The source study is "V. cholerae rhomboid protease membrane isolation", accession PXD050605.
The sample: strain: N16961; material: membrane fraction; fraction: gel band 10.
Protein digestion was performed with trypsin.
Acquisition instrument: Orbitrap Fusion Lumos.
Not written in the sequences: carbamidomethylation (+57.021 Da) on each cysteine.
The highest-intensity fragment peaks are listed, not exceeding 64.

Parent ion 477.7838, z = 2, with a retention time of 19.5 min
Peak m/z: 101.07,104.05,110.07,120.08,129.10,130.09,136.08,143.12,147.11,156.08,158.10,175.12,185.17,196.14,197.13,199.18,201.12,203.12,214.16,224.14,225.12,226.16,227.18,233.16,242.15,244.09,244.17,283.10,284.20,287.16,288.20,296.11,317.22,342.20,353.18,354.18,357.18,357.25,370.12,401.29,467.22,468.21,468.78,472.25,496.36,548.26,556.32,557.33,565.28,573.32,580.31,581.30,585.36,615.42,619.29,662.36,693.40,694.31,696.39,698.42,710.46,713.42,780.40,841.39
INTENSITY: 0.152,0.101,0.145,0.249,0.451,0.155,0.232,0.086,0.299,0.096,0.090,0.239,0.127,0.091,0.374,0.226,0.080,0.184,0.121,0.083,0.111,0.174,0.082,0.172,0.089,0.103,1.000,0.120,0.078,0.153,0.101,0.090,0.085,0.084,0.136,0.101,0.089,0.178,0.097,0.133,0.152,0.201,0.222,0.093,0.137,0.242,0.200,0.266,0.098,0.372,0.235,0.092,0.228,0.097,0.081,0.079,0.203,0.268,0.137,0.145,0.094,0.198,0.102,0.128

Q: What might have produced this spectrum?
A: QLQDILPK
Chance of being right: 0.99

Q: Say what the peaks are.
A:
  244.17 y2
  129.10 y1-H2O
  147.11 y1
  580.31 b5-H2O
  585.36 y5
  468.78 p-H2O^2
  693.40 b6-H2O
  468.21 b4-NH3
  713.42 y6
  357.25 y3
  226.16 y2-H2O
  130.09 y1-NH3
  467.22 b4-H2O
  101.07 a1
  696.39 y6-NH3
  353.18 b3-NH3
  214.16 a2
  225.12 b2-NH3
  357.18 internal LQD
  242.15 b2
  342.20 internal DIL
  224.14 b2-H2O

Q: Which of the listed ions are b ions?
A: b2.

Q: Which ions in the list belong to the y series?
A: y1, y2, y3, y5 and y6.